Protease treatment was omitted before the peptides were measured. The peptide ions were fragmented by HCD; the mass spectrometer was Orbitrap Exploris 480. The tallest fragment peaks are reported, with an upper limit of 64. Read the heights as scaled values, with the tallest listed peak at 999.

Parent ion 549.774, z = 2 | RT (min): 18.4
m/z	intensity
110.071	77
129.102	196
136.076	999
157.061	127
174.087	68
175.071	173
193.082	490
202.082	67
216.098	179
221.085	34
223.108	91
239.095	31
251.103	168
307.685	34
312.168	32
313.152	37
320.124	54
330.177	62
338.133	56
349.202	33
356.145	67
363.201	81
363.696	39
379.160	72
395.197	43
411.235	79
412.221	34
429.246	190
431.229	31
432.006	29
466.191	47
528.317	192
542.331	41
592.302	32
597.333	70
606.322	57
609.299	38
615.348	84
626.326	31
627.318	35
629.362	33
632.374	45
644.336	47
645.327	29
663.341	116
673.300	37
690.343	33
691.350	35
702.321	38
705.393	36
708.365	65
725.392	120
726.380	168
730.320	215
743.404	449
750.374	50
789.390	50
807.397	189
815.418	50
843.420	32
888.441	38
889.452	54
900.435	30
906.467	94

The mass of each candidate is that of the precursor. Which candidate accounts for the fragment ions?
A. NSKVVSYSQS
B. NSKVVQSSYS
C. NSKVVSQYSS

NSKVVSQYSS (C).

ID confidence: high
Annotation:
193.082: y(2)
356.145: y(3)
202.082: b(2)
330.177: b(3)
429.246: b(4)
528.317: b(5)
615.348: b(6)
743.404: b(7)
906.467: b(8)
175.071: y(2)-H2O
338.133: y(3)-H2O
466.191: y(4)-H2O
312.168: b(3)-H2O
313.152: b(3)-NH3
411.235: b(4)-H2O
412.221: b(4)-NH3
597.333: b(6)-H2O
725.392: b(7)-H2O
726.380: b(7)-NH3
363.201: b(7)-H2O 2+
363.696: b(7)-NH3 2+
174.087: a(2)
216.098: internal-SQ
223.108: internal-YS-CO
251.103: internal-YS
379.160: internal-SQY
136.076: Imm-Y